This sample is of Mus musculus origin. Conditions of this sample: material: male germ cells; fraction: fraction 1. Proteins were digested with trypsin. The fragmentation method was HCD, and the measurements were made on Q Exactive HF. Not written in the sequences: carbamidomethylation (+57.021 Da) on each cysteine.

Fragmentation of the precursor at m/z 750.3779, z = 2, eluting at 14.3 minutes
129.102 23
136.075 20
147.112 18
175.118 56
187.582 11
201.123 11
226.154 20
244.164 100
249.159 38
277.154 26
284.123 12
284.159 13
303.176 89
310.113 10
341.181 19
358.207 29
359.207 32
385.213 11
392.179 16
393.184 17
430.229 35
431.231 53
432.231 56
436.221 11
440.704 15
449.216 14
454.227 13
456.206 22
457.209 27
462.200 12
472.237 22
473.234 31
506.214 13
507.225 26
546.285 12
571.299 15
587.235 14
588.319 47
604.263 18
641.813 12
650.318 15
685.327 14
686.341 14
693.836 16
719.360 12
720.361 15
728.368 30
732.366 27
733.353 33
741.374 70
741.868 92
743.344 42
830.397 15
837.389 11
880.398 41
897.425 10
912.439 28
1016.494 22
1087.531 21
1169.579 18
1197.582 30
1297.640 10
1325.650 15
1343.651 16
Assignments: {"175.118": "y1+", "201.123": "b2+", "284.159": "b3-H2O+", "303.176": "y2+", "310.113": "int HGD", "440.704": "y7-NH3++", "449.216": "y7++", "472.237": "b5-H2O+", "588.319": "y4+", "641.813": "y11-NH3++", "650.318": "y11++", "693.836": "y12++", "741.374": "precursor-H2O++", "741.868": "precursor-NH3++", "743.344": "y6-NH3+", "880.398": "y7-NH3+", "897.425": "y7+", "912.439": "b9+", "1169.579": "a11+", "1197.582": "b11+", "1297.640": "a12+", "1325.650": "b12+"}
Proposed peptide: ISTTSIHGDREQR
Probability correct: 99%
Mods: none; Elemental formula: C60H102N22O23; Backbone bonds with an ion: 6 of 12; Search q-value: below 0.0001; Organism: Mus musculus; Residues whose order the peaks leave open: T3-I6, H7-D9, R10-E11